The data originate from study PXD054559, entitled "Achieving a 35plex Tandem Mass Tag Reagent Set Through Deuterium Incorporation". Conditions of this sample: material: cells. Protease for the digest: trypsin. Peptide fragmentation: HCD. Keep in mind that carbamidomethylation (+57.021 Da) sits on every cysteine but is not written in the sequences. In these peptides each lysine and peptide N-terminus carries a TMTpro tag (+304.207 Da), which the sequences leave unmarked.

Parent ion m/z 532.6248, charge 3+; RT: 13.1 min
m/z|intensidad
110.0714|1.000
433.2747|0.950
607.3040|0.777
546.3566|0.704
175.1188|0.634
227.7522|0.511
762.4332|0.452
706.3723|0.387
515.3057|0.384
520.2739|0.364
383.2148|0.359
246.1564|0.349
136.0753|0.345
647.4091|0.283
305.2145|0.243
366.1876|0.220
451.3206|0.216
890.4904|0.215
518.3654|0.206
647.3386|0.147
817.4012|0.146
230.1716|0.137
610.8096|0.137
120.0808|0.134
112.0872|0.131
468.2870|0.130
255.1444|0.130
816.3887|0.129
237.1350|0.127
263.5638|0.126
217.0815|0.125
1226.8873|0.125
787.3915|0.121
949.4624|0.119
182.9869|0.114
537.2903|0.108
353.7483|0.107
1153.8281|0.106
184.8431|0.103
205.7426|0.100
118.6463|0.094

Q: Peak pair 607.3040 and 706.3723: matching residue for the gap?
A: Peak-to-peak difference 99.0683; matches valine (V), residue mass 99.0684.

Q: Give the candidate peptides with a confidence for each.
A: AGLTDQVSHHAR
Confidence: very strong

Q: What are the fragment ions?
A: 175.1188 y1, 246.1564 y2, 383.2148 y3, 520.2739 y4, 607.3040 y5, 706.3723 y6, 949.4624 y8, 610.8096 y11 2+, 433.2747 b2, 546.3566 b3, 647.4091 b4, 762.4332 b5, 890.4904 b6, 366.1876 y3-NH3, 817.4012 y7-NH3, 518.3654 a3, 217.0815 internal TD, 110.0714 H immonium, 112.0872 R-NH3 immonium, 305.2145 whole tag

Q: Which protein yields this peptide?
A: Atlastin-2 (ATL2, Q8NHH9), residues 568 to 579.

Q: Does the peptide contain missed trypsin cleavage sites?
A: Zero missed sites.